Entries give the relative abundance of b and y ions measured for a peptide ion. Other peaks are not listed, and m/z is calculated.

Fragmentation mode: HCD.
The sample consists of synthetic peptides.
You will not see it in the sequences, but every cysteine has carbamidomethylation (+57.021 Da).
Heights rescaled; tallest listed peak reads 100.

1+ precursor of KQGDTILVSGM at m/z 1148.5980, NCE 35
150.058 -> 3.3 = y1
207.080 -> 3.3 = y2
257.161 -> 19.4 = b2
294.112 -> 10.6 = y3
314.182 -> 10.5 = b3
393.180 -> 4.3 = y4
429.209 -> 56.5 = b4
506.264 -> 4.1 = y5
530.257 -> 33.5 = b5
643.341 -> 100.0 = b6
720.396 -> 4.0 = y7
756.425 -> 90.6 = b7
855.493 -> 76.2 = b8
942.525 -> 19.4 = b9
999.547 -> 6.0 = b10
1020.503 -> 1.6 = y10

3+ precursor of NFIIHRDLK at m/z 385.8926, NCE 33
147.113 -> 58.2 = y1
260.197 -> 100.0 = y2
262.119 -> 11.1 = b2
266.166 -> 3.5 = y4^2+
334.696 -> 86.2 = y5^2+
375.224 -> 5.3 = y3
391.238 -> 87.2 = y6^2+
447.780 -> 27.7 = y7^2+
521.314 -> 5.8 = y8^2+
531.325 -> 26.0 = y4
668.384 -> 88.7 = y5
781.468 -> 34.4 = y6
894.552 -> 1.7 = y7

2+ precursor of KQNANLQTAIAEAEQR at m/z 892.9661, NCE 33
175.119 -> 27.2 = y1
257.161 -> 16.4 = b2
303.178 -> 40.8 = y2
371.204 -> 17.8 = b3
442.241 -> 12.4 = b4
503.257 -> 43.7 = y4
556.284 -> 8.9 = b5
632.300 -> 22.7 = y5
669.368 -> 17.7 = b6
703.337 -> 75.6 = y6
797.426 -> 16.7 = b7
816.421 -> 43.4 = y7
887.458 -> 49.8 = y8
969.511 -> 12.5 = b9
988.506 -> 85.2 = y9
1082.595 -> 12.9 = b10
1116.564 -> 100.0 = y10
1229.648 -> 56.5 = y11
1282.675 -> 13.7 = b12
1343.691 -> 60.4 = y12
1414.729 -> 38.6 = y13
1528.771 -> 67.2 = y14
1656.830 -> 14.2 = y15

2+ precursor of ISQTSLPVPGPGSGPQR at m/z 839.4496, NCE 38
175.119 -> 2.6 = y1
201.123 -> 3.2 = b2
303.178 -> 0.3 = y2
329.182 -> 2.2 = b3
400.230 -> 2.2 = y3
426.720 -> 4.5 = y9^2+
430.230 -> 2.0 = b4
457.252 -> 3.6 = y4
476.254 -> 0.3 = y10^2+
517.262 -> 2.1 = b5
544.284 -> 1.7 = y5
601.305 -> 0.9 = y6
630.346 -> 0.4 = b6
698.358 -> 4.3 = y7
755.379 -> 4.6 = y8
852.432 -> 62.8 = y9
951.501 -> 3.8 = y10
1048.553 -> 100.0 = y11
1161.637 -> 7.4 = y12
1248.670 -> 6.9 = y13
1349.717 -> 4.3 = y14

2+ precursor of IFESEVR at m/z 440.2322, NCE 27
175.119 -> 3.9 = y1
245.635 -> 0.1 = y4^2+
261.160 -> 18.8 = b2
274.187 -> 10.7 = y2
383.690 -> 4.6 = y6^2+
390.202 -> 1.4 = b3
403.230 -> 2.3 = y3
477.234 -> 0.1 = b4
490.262 -> 26.8 = y4
619.305 -> 100.0 = y5
766.373 -> 53.7 = y6

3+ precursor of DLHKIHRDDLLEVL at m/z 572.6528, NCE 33
132.102 -> 81.8 = y1
229.118 -> 10.8 = b2
231.170 -> 25.0 = y2
366.177 -> 30.4 = b3
494.272 -> 12.8 = b4
508.275 -> 12.2 = b8^2+
555.301 -> 2.5 = y9^2+
565.789 -> 39.2 = b9^2+
607.356 -> 10.3 = b5
622.331 -> 47.5 = b10^2+
678.873 -> 52.0 = b11^2+
743.394 -> 100.0 = b12^2+
792.928 -> 12.0 = b13^2+
1130.570 -> 1.4 = b9

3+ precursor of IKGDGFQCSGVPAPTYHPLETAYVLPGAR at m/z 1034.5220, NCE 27
175.119 -> 11.6 = y1
242.186 -> 8.1 = b2
400.230 -> 19.6 = y4
414.235 -> 8.8 = b4
618.325 -> 9.3 = b6
643.859 -> 13.4 = y12^2+
712.388 -> 11.8 = y13^2+
746.383 -> 8.3 = b7
775.446 -> 17.6 = y7
793.920 -> 8.8 = y14^2+
846.483 -> 10.3 = y8
892.970 -> 29.2 = y16^2+
908.428 -> 43.3 = b17^2+
947.531 -> 14.0 = y9
977.015 -> 56.0 = y18^2+
1013.496 -> 25.7 = b19^2+
1076.573 -> 10.0 = y10
1149.536 -> 34.3 = b11
1286.710 -> 100.0 = y12
1317.626 -> 11.5 = b13
1430.690 -> 10.2 = y27^2+

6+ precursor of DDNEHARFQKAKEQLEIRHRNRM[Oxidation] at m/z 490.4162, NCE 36
166.053 -> 18.7 = y1
231.061 -> 32.7 = b2
333.519 -> 100.0 = y7^3+
345.104 -> 3.5 = b3
365.182 -> 5.2 = y5^2+
376.533 -> 2.0 = y8^3+
414.228 -> 5.1 = y9^3+
443.233 -> 5.7 = y6^2+
456.914 -> 22.2 = y10^3+
499.775 -> 8.7 = y7^2+
542.627 -> 18.7 = y12^3+
564.296 -> 18.4 = y8^2+
566.306 -> 32.0 = y13^3+
609.004 -> 7.2 = y14^3+
620.838 -> 4.1 = y9^2+
684.867 -> 5.9 = y10^2+
749.389 -> 5.6 = y11^2+